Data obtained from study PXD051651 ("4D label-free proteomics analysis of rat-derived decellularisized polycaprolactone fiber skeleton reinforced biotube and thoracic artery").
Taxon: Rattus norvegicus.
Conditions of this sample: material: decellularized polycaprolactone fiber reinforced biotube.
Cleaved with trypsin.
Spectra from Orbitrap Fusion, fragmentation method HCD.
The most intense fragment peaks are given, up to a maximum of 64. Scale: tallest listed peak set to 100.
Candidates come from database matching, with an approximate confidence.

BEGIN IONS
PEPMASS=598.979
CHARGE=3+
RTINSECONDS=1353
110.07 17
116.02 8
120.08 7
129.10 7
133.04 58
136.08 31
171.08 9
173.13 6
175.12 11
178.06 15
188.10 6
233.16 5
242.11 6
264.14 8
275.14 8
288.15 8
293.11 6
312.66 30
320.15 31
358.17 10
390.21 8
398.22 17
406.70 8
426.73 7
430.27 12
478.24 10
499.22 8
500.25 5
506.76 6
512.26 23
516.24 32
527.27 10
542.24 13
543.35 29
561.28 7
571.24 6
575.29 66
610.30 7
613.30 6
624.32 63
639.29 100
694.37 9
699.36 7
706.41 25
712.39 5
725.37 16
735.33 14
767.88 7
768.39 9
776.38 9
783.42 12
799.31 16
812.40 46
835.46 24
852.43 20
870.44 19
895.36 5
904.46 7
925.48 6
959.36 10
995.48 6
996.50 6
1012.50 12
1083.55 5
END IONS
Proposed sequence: IFHGASVASISTPHSQR
Probability: 0.99
Other possibilities: none
Mods: none
Elemental formula: C78H123N25O24
Explained intensity: 39%
Neutral mass: 1793.915 Da
Peptide ends: one end was not made by the enzyme
Stretches of unproven order: G4-V7, S15-Q16
Assigned peaks: 110.07 [imm(H)]; 120.08 [imm(F)]; 175.12 [y1]; 233.16 [a2]; 264.14 [y4^2+]; 312.66 [y5^2+]; 390.21 [y3]; 398.22 [b3]; 406.70 [y7^2+]; 426.73 [b9-H2O^2+]; 506.76 [y9^2+]; 512.26 [y15^3+]; 527.27 [y4]; 561.28 [y16^3+]; 624.32 [y5]; 694.37 [b7-H2O]; 699.36 [y14^2+]; 725.37 [y6]; 767.88 [y15^2+]; 768.39 [y15^2+ 13C]; 783.42 [b8]; 812.40 [y7]; 852.43 [b9-H2O]; 870.44 [b9]; 925.48 [y8]; 995.48 [y9-NH3]; 1012.50 [y9]; 1083.55 [y10]